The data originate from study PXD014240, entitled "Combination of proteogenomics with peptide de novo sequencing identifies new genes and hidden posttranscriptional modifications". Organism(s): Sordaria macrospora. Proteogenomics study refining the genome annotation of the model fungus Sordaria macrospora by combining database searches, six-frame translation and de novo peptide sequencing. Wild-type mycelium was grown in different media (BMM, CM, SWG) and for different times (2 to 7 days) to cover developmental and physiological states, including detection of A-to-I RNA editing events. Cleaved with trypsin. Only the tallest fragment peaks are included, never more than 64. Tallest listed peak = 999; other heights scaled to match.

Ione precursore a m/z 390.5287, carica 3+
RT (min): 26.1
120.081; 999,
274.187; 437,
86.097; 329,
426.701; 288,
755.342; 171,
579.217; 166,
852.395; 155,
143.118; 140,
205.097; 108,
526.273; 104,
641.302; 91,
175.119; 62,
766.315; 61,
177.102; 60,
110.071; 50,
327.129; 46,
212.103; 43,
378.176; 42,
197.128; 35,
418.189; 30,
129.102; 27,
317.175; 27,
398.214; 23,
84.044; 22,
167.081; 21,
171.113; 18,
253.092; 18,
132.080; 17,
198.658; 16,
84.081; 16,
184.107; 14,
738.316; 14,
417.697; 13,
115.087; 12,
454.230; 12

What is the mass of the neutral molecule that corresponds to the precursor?
1168.564 Da, obtained as 3 × (m/z − 1.00728).

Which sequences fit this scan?
FGLPNDHDVR, confident

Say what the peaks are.
imm(F) at 120.08, y2 at 274.19, imm(L/I) at 86.10, y7^2+ at 426.70, y6 at 755.34, int. PNDHD at 579.22, y7 at 852.40, int. GL-CO at 143.12, b2 at 205.10, y4 at 526.27, y5 at 641.30, y1 at 175.12, a2 at 177.10, imm(H) at 110.07, int. PND at 327.13, int. PN at 212.10, y6^2+ at 378.18, y7-NH3^2+ at 418.19, int. GL at 171.11, int. DH at 253.09, int. PN-CO at 184.11, y6-NH3 at 738.32, y7-H2O^2+ at 417.70